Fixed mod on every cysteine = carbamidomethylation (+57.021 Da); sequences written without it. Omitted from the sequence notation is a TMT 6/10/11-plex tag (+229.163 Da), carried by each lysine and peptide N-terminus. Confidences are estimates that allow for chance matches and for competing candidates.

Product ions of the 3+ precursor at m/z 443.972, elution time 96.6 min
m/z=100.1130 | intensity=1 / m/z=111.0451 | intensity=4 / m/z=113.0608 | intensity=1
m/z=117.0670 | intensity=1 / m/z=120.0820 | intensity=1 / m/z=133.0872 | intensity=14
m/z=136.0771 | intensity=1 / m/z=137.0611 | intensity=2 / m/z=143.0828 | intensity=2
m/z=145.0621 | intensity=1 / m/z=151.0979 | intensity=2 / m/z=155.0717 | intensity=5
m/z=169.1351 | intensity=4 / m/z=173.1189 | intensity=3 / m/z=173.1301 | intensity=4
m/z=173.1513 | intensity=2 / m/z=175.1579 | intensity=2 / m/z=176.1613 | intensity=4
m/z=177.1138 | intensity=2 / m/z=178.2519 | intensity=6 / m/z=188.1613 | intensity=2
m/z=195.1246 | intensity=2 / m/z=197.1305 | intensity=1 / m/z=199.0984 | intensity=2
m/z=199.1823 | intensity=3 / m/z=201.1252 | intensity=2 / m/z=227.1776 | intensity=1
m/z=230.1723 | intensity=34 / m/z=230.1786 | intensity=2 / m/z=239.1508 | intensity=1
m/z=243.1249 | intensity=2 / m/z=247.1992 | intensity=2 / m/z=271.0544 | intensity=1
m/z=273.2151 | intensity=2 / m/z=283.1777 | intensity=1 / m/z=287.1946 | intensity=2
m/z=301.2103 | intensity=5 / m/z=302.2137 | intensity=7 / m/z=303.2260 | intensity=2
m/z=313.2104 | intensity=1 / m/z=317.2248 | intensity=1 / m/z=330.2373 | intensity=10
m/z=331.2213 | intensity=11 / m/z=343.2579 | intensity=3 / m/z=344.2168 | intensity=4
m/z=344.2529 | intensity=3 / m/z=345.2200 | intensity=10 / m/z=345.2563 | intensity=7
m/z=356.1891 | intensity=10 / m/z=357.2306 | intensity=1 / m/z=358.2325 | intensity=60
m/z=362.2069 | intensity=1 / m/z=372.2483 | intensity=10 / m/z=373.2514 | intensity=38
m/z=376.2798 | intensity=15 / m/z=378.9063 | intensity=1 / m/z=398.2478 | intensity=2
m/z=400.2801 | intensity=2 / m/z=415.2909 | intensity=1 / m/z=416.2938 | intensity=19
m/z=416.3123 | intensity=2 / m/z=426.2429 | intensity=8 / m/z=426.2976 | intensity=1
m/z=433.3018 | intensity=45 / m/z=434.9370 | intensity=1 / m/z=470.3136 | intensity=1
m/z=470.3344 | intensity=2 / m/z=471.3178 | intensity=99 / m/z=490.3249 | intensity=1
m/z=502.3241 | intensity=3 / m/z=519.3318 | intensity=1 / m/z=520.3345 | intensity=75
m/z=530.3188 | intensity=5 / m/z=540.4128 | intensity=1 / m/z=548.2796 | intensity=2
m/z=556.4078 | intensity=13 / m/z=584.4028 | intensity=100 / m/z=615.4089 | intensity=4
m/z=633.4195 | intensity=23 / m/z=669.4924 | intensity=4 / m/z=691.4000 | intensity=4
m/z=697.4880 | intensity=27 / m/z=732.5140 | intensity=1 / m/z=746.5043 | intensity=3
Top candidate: QLLILSGK
Posterior probability: 0.99
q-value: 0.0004 | Species: Desulfitobacterium hafniense | Measured neutral mass: 1328.894 Da | Residues the ladder does not order: none
Labelled peaks: 376.2798 y1, 433.3018 y2, 520.3345 y3, 633.4195 y4, 746.5043 y5, 358.2325 b1, 471.3178 b2, 584.4028 b3, 697.4880 b4, 415.2909 y2-H2O, 502.3241 y3-H2O, 615.4089 y4-H2O, 330.2373 a1, 556.4078 a3, 669.4924 a4, 117.0670 internal-SG-CO, 145.0621 internal-SG, 173.1301 internal-LS-CO, 199.1823 internal-LL-CO, 201.1252 internal-LS, 227.1776 internal-LL, 230.1723 cleaved tag

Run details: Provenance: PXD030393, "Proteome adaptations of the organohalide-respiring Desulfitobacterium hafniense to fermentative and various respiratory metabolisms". Species of origin: Desulfitobacterium hafniense DCB-2. Recorded for this sample: strain: DCB-2; material: cells; extract: OFF-Gel peptide fraction; fraction: 12. Digestion enzyme: trypsin. Instrument: Orbitrap Fusion Lumos, HCD.